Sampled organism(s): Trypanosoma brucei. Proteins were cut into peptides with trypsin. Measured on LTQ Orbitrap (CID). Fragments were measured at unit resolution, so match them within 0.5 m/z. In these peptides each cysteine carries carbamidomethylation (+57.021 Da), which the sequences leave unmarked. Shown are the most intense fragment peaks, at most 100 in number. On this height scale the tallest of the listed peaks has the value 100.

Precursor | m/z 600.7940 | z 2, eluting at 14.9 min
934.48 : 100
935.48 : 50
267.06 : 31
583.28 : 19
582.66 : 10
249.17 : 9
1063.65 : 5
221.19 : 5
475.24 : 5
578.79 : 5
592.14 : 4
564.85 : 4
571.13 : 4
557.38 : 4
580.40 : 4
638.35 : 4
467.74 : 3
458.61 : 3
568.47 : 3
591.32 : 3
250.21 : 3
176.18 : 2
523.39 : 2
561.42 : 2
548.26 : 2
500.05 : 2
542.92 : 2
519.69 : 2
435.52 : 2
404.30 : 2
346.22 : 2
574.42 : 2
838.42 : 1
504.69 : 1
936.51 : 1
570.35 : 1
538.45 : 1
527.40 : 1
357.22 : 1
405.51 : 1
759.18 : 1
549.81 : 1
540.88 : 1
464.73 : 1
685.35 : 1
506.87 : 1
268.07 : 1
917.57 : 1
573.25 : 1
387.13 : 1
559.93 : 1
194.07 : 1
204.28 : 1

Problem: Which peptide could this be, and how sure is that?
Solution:
  HEPAQYAGTAR	99%

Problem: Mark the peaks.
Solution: 475.24 y5, 638.35 y6 +Y, 934.48 y9 +PAQ, 467.74 y9 2+, 1063.65 y10 +E, 267.06 b2 +HE, 523.39 y10-H2O 2+, 249.17 b2-H2O, 935.48 y9 isotope

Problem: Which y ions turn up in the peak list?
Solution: y5, y6, y9 and y10.

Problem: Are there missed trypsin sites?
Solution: No, none.

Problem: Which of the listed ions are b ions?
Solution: b2.